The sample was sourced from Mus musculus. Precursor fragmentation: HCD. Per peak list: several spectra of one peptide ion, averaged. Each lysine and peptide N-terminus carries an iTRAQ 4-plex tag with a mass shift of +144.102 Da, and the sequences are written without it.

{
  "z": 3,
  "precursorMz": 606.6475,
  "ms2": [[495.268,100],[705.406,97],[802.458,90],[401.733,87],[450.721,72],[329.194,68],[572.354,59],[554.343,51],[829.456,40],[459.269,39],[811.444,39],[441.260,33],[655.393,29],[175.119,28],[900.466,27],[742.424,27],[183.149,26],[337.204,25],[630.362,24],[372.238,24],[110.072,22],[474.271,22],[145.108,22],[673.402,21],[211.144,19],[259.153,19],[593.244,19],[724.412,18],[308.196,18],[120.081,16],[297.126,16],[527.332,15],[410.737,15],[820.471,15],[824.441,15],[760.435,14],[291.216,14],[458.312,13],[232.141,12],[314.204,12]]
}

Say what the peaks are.
175.119 is y1, 232.141 is y2, 329.194 is y3, 593.244 is y5, 297.126 is y5^2, 450.721 is y8^2, 259.153 is b1, 372.238 is b2, 459.269 is b3, 572.354 is b4, 673.402 is b5, 760.435 is b6, 495.268 is y5-98, 705.406 is y7-98, 802.458 is y8-98, 401.733 is y8-98^2, 441.260 is b3-18, 554.343 is b4-18, 655.393 is b5-18, 742.424 is b6-18, 829.456 is b7-18, 183.149 is int(PL-28), 211.144 is int(PL), 308.196 is int(PPL), 314.204 is int(LSL), 145.108 is whole tag

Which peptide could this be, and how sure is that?
NLSLTSSAPPLPS[+79.9663]PGR, probability 99%

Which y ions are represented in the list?
y1, y2, y3, y5 and y8.

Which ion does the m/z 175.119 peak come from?
m/z 175.119 = y1; the last residue (R), charge 1+.